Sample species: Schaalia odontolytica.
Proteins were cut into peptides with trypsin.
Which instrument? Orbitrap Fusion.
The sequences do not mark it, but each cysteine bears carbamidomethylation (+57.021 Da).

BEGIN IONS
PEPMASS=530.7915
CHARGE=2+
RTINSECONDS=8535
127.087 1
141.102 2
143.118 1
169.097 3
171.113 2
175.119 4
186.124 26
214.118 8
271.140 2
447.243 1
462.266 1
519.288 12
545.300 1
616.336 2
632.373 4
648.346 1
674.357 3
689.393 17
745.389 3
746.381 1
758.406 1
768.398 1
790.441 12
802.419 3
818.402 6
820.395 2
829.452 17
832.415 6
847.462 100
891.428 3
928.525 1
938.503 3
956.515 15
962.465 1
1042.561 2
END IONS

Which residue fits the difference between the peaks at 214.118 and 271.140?
Peak-to-peak difference 57.022; matches glycine (G), residue mass 57.021.

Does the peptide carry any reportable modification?
None to report.

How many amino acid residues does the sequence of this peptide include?
Peptide length = 11 residues.

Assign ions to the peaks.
{"143.118": "internal GL-CO", "171.113": "internal GL", "175.119": "y1+", "186.124": "a2+", "214.118": "b2+", "271.140": "b3+", "462.266": "y4+", "519.288": "y5+", "632.373": "y6+", "689.393": "y7+", "790.441": "y8+", "829.452": "y9-H2O+", "847.462": "y9+", "928.525": "y10-H2O+"}

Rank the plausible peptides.
NVGTGLGTSVR (confidence 99%)

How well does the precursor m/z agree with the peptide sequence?
Calc. m/z 530.7909, error +1.1 ppm.

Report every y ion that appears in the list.
y1, y4, y5, y6, y7, y8 and y9.